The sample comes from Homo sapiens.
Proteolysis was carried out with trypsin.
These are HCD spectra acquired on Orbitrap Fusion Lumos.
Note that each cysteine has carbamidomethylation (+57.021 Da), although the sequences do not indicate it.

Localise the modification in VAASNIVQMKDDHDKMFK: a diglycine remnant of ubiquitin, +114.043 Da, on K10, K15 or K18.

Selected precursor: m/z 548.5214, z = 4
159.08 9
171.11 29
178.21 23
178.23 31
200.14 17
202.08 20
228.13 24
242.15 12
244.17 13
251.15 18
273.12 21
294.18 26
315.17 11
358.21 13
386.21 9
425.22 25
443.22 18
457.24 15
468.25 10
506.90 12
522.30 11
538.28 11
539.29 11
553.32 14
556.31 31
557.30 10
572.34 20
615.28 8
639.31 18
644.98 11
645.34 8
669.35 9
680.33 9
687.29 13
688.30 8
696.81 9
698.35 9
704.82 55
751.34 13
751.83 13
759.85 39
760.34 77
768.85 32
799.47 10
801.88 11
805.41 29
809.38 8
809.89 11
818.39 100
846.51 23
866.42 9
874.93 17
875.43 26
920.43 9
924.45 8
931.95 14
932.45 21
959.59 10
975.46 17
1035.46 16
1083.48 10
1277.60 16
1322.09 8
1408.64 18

A modification at K10 accounts for y4 at 553.32, y6 at 805.41 and y8 at 1035.46, whereas one at K15 does not. When tested against y2 at 294.18, y6 at 805.41 and y8 at 1035.46, the placement at K10 holds and the placement at K18 does not. It is on K10, making the peptide VAASNIVQMK[GG]DDHDKMFK.

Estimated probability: 0.99
What each peak is: int(AS) (159.08), b2 (171.11), int(NI-CO) (200.14), int(SN) (202.08), int(NI) (228.13), b3 (242.15), int(ASN) (273.12), y2 (294.18), int(SNI) (315.17), int(ASNI) (386.21), y3 (425.22), b5 (443.22), b6-NH3 (539.29), y4 (553.32), b6 (556.31), y9^2 (639.31), y10^2 (704.82), y11-H2O^2 (759.85), y11-NH3^2 (760.34), y11^2 (768.85), y6 (805.41), y12-H2O^2 (809.38), y12^2 (818.39), y13-NH3^2 (866.42), y13^2 (874.93), y13^2 isotope (875.43), y7 (920.43), y14^2 (931.95), y14^2 isotope (932.45), y15^2 (975.46), y8 (1035.46), y9 (1277.60), y10 (1408.64)